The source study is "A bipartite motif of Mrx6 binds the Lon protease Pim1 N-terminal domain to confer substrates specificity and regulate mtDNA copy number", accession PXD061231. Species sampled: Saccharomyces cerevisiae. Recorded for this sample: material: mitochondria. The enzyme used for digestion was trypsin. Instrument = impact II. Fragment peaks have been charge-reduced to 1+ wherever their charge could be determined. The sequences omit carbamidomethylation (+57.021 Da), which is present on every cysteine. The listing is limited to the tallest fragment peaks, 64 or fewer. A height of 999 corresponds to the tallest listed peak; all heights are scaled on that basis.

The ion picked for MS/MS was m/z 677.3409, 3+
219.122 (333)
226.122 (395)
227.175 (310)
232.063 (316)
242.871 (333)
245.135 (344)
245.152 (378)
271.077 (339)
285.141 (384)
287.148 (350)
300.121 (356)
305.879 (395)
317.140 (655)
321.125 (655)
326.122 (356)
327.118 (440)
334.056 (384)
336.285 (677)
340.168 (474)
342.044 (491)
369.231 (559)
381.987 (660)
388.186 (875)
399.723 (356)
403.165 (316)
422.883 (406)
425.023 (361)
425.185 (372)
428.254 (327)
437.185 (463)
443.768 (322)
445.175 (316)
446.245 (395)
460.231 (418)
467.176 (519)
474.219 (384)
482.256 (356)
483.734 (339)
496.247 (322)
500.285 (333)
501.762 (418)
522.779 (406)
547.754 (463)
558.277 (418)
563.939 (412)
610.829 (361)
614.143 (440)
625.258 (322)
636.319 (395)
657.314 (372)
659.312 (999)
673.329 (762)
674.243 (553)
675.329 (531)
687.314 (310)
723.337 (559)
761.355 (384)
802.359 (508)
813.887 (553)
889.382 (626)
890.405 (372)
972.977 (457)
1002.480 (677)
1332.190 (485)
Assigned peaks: 659.312 [y5], 889.382 [y7], 1002.480 [y8], 558.277 [y9^2], 245.135 [b2], 673.329 [b6], 802.359 [b7]
Assignment: IMEDLAELILETSYDKF
Conf.: 0.90
Modified residues: none
Monoisotopic mass: 2028.9966 Da
Precursor mass error: +2.1 ppm
Bonds covered: 7 of 16
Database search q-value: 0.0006
From protein: MIOREX complex component 1 (MRX1, P40050)
Taxon: Saccharomyces cerevisiae
Neutral mass: 2029.001 Da